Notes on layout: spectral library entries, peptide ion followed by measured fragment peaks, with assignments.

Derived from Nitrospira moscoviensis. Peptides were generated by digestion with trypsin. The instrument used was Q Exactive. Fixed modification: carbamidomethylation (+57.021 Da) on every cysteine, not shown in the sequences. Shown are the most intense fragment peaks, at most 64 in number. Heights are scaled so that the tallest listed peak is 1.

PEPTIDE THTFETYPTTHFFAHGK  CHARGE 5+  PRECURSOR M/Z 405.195
mz:144.08 int:0.05
mz:147.04 int:0.03
mz:147.11 int:0.11 (y1)
mz:162.09 int:0.10
mz:167.09 int:0.03
mz:171.11 int:0.03
mz:173.13 int:0.04
mz:174.09 int:0.03
mz:183.15 int:0.04
mz:185.09 int:0.03
mz:186.12 int:0.02 (y2-H2O)
mz:192.10 int:0.02
mz:195.09 int:0.10
mz:199.11 int:0.03
mz:201.12 int:0.06
mz:202.09 int:0.04
mz:204.13 int:0.11 (y2)
mz:205.11 int:0.03
mz:207.11 int:1.00
mz:209.10 int:0.03
mz:211.12 int:0.02 (a2)
mz:219.11 int:0.05
mz:221.10 int:0.05 (b2-H2O)
mz:226.15 int:0.09
mz:230.12 int:0.03
mz:235.11 int:0.13
mz:237.12 int:0.14
mz:239.11 int:0.26 (b2)
mz:244.16 int:0.56
mz:260.11 int:0.02
mz:267.15 int:0.02
mz:278.12 int:0.05
mz:282.14 int:0.03
mz:285.13 int:0.03
mz:296.13 int:0.03
mz:304.13 int:0.03
mz:322.15 int:0.07 (b3-H2O)
mz:340.16 int:0.11 (b3)
mz:341.19 int:0.06 (y3)
mz:356.17 int:0.03 (internal-FAH)
mz:375.20 int:0.13
mz:377.19 int:0.03
mz:381.53 int:0.07 (y10+++)
mz:396.21 int:0.02
mz:412.23 int:0.06 (y4)
mz:422.21 int:0.09 (y7++)
mz:437.21 int:0.04 (internal-PTTH)
mz:469.22 int:0.04 (b4-H2O)
mz:472.74 int:0.03 (y8++)
mz:487.23 int:0.03 (b4)
mz:488.29 int:0.04
mz:503.24 int:0.03 (internal-HFFA)
mz:523.26 int:0.03 (y9++)
mz:557.31 int:0.03
mz:559.29 int:0.08 (y5)
mz:570.30 int:0.03
mz:571.79 int:0.03 (y10++)
mz:572.29 int:0.03 (y10++ M+1)
mz:575.32 int:0.42
mz:584.28 int:0.02 (internal-PTTHF)
mz:616.27 int:0.05 (b5)
mz:699.31 int:0.03 (b6-H2O)
mz:706.37 int:0.06 (y6)
mz:843.43 int:0.02 (y7)
P(correct): 99%